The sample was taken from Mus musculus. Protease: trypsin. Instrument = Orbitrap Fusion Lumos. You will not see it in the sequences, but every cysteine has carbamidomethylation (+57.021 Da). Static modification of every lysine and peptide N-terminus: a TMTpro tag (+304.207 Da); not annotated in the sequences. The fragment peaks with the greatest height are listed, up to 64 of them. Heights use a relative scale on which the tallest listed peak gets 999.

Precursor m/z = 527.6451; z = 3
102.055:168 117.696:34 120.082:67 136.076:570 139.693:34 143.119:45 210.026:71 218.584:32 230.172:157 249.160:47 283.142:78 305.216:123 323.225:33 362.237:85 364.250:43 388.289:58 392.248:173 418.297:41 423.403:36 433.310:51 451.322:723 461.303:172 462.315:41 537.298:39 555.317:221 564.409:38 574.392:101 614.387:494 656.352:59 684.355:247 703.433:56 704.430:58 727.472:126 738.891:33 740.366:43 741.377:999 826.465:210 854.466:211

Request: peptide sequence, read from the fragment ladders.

Neutral mass 1579.913 Da (precursor m/z 527.6451, 3+).

For the y series, read from the C-terminus and start from water plus a proton (19.018):
y1 451.322: +432.304 = K(+304.21)
y2 614.387: +163.065 = Y
y3 727.472: +113.085 = L/I
Mass difference, last y ion to MH+: 853.45 = an unread stretch

Series: b; read from: N-terminus; start: a proton (1.007):
b1 392.248: +391.241 = S with the terminal +304.21
b2 555.317: +163.069 = Y
b3 684.355: +129.038 = E
b4 741.377: +57.022 = G
b5 854.466: +113.089 = L/I
Final b -> MH+ less water: 708.44 = an unread stretch

Peptide matched to the spectrum: SYEGILYK, computed mass 1579.911 Da. Telling L from I takes more than these masses.

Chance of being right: 0.99
Interpreted peaks: imm. E = 102.055, imm. Y = 136.076, intact tag = 305.216, a1 = 364.250, b1 = 392.248, y1-H2O = 433.310, y1 = 451.322, b2-H2O = 537.298, b2 = 555.317, y2 = 614.387, b3 = 684.355, y3 = 727.472, b4 = 741.377, a5 = 826.465, b5 = 854.466